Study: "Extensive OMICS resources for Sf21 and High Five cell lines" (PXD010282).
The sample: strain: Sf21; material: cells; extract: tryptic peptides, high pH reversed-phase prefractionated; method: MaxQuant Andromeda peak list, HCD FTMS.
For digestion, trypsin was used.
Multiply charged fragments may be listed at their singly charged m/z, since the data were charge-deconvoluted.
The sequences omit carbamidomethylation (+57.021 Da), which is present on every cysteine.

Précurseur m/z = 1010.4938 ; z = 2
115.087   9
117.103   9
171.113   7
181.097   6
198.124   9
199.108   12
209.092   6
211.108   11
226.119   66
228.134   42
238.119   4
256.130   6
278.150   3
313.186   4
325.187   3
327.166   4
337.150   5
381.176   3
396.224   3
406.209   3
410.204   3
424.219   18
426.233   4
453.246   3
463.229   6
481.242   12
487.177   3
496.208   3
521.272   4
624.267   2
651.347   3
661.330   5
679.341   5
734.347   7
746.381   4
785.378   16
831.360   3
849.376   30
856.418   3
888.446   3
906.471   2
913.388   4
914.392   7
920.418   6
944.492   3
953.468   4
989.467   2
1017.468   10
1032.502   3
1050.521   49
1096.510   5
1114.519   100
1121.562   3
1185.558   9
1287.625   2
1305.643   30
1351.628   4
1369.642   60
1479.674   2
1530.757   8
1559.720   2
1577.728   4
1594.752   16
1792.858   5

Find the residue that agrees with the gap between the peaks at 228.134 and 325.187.
Taking the difference yields 97.053, in agreement with proline (P), residue mass 97.053.

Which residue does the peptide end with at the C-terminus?
Lysine (K)

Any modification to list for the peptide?
Yes. To report: oxidation on M17.

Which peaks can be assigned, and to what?
  381.176 y3
  496.208 y4
  624.267 y5
  849.376 y7
  920.418 y8
  1017.468 y9
  1114.519 y10
  1185.558 y11
  1369.642 y13
  1594.752 y15
  1792.858 y17
  228.134 b2
  325.187 b3
  426.233 b4
  651.347 b6
  906.471 b9
  785.378 y7-CH4SO
  831.360 y7-H2O
  856.418 y8-CH4SO
  953.468 y9-CH4SO
  1050.521 y10-CH4SO
  1096.510 y10-H2O
  1121.562 y11-CH4SO
  1305.643 y13-CH4SO
  1351.628 y13-H2O
  1530.757 y15-CH4SO
  1577.728 y15-NH3
  211.108 b2-NH3
  171.113 PT-CO internal
  181.097 PT-H2O internal
  198.124 QP-CO internal
  199.108 PT internal
  226.119 QP internal
  238.119 PSA-H2O internal
  256.130 PSA internal
  327.166 QPT internal
  410.204 PQPS internal
  424.219 QPTP internal
  481.242 PQPSA internal
  521.272 PTPQP internal

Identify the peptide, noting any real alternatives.
VQPTPQPSAPPAPQQDM[Oxidation]SK 0.99

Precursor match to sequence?
The deviation from the calculated m/z of 1010.4938 is 0.0 ppm.